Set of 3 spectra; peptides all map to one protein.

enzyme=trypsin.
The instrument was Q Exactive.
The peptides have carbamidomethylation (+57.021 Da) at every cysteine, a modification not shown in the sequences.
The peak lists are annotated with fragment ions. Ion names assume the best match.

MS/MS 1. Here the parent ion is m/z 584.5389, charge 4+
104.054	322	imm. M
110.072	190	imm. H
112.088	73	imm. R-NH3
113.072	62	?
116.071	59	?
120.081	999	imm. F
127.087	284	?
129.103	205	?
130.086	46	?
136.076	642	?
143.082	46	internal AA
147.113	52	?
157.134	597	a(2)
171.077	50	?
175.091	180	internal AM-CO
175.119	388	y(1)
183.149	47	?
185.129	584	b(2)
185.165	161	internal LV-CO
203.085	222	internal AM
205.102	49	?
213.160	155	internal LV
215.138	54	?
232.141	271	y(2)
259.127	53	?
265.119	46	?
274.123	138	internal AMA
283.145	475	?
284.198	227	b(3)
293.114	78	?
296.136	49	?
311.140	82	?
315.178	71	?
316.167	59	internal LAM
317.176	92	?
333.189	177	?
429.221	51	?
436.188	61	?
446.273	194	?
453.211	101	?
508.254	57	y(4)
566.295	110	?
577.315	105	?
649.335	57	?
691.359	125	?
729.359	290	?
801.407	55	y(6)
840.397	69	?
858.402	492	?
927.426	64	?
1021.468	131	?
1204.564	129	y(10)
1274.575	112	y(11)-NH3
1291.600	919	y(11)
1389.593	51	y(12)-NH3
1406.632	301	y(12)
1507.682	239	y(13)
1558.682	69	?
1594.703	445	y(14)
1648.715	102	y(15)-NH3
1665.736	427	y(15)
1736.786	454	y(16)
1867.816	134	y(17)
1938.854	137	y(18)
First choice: ALVLAMAASTDSGMNTHRFEGR (prob. 99%)
Looks chimeric with: FYEYIYDR, charge 2, m/z 584.77; its peaks: b(2) = 311.140 | y(3) = 453.211 | y(4) = 566.295 | y(5) = 729.359 | y(6) = 858.402 | y(7) = 1021.468

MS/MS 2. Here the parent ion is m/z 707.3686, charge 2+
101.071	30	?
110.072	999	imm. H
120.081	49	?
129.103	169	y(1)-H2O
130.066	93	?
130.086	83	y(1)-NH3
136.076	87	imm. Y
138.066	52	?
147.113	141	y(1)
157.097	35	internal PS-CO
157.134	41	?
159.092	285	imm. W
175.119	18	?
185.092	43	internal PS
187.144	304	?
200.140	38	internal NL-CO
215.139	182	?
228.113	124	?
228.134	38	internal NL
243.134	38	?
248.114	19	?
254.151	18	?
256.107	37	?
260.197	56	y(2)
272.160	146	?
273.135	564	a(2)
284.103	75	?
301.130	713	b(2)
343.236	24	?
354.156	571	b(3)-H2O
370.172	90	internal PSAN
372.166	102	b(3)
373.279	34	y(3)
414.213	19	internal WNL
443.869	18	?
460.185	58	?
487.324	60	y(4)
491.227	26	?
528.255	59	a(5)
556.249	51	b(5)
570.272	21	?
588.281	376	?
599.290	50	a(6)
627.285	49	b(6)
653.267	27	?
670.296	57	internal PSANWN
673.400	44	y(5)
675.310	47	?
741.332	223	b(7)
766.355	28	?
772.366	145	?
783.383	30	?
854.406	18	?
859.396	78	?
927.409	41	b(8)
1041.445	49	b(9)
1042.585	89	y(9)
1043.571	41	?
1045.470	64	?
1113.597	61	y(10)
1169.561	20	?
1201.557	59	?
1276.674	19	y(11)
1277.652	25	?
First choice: HYAPSANWNLLK (prob. 99%)

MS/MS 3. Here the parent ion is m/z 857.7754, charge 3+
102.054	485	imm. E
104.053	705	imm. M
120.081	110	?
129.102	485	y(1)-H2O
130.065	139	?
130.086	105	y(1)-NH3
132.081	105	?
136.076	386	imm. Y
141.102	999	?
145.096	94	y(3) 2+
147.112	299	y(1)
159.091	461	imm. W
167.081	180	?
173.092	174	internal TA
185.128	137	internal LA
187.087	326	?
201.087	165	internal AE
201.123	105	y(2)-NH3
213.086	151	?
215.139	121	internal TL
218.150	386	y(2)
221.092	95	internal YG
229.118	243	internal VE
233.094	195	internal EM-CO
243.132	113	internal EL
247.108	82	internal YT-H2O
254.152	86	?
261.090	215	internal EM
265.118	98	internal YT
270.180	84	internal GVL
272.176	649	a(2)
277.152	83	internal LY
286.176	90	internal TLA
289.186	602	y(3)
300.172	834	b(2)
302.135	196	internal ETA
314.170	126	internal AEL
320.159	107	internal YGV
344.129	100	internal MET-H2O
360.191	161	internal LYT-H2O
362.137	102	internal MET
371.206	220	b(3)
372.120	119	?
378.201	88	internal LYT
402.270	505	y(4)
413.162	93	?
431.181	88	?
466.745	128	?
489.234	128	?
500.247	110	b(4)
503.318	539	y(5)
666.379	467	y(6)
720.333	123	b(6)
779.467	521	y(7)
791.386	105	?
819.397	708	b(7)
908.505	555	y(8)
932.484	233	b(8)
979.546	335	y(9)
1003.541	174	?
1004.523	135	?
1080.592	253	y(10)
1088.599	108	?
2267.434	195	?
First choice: LWAEYGVLAVEMETAELYTLAAK (prob. 99%)

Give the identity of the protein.
Uridine phosphorylase (deoD, A0A0B7GV64, Treponema phagedenis).

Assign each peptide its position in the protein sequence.
ALVLAMAASTDSGMNTHRFEGR (102-123), HYAPSANWNLLK (124-135), LWAEYGVLAVEMETAELYTLAAK (168-190).

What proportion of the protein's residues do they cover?
That is 57 of 233 residues, so 24%.